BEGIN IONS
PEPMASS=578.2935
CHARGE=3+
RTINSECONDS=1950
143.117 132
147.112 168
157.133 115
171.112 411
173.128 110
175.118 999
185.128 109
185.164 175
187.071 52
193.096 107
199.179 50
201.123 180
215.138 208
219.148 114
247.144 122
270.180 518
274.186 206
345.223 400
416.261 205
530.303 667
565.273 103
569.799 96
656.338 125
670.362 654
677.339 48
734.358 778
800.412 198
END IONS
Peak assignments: [(175.118, "y1"), (274.186, "y2"), (345.223, "y3"), (416.261, "y4"), (530.303, "y5"), (677.339, "y6"), (734.358, "y7"), (171.112, "b2"), (270.180, "b3"), (800.412, "b9"), (670.362, "y7-CH4SO"), (143.117, "a2"), (187.071, "internal DA"), (215.138, "internal LT")]
Best candidate: IGVLTSGGDAQGM[+15.9949]NAAVR
How sure: near certain, 99%
Runners-up: none found
Calculated mass: 1731.8574 Da
Backbone bonds with an ion: 10 of 17
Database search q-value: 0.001

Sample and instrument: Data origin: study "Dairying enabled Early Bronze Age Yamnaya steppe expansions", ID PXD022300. Experimental condition: organism: Homo sapiens; material: dental calculus (ancient). The protease here was trypsin. MS/MS acquired on Q Exactive HF.